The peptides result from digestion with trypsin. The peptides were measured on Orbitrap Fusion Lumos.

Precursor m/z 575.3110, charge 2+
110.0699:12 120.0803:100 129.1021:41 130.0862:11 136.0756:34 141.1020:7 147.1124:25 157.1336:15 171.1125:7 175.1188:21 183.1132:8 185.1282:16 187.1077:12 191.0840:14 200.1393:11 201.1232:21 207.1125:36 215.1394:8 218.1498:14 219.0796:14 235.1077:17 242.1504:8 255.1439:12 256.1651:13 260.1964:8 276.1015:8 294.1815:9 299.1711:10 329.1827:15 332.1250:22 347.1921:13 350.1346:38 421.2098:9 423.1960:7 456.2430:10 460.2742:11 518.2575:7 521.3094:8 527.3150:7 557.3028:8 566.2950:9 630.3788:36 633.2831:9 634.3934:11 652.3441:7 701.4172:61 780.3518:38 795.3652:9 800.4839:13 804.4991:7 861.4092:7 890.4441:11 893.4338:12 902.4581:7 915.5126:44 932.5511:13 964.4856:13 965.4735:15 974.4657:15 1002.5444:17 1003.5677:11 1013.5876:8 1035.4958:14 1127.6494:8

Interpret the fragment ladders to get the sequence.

The precursor has m/z 575.3110 and charge 2+, which gives a neutral mass of 1148.607 Da.

y-ion ladder, read starting at the C-terminus, from H2O plus a proton (19.018):
y1 147.1124: +128.0946 = K
y2 218.1498: +71.0374 = A
y3 347.1921: +129.0423 = E
y4 460.2742: +113.0821 = L/I
y6 630.3788: +170.1046 = perhaps A + V, or G + L/I (order unknown)
y7 701.4172: +71.0384 = A
y8 800.4839: +99.0667 = V
y9 915.5126: +115.0287 = D
y10 1002.5444: +87.0318 = S
Taking the last y ion from MH+ leaves 147.07 = F

b fragments, read from the N-terminus, starting with one proton (1.007):
b2 235.1077: +234.1004 = perhaps A + Y, or F + S, or H + P (order unknown)
b3 350.1346: +115.0269 = D

The steps fix FSDVA[170.1046 Da]LEAK, where a mass stands for residues that they leave open. L stands for leucine or isoleucine, which have the same mass.

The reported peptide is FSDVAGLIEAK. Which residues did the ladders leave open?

GL accounts for the 170.1046 gap (calc. 170.106).
The peptide's calculated mass is 1148.608 Da.

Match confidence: 99%
What each peak is: 147.1124 y1 +K; 218.1498 y2 +A; 347.1921 y3 +E; 460.2742 y4 +I; 630.3788 y6 +GL; 701.4172 y7 +A; 800.4839 y8 +V; 915.5126 y9 +D; 1002.5444 y10 +S; 235.1077 b2 +FS; 350.1346 b3 +D; 129.1021 y1-H2O; 130.0862 y1-NH3; 200.1393 y2-H2O; 201.1232 y2-NH3; 329.1827 y3-H2O; 332.1250 b3-H2O; 207.1125 a2; 171.1125 internal VA; 242.1504 internal AGL; 120.0803 imm F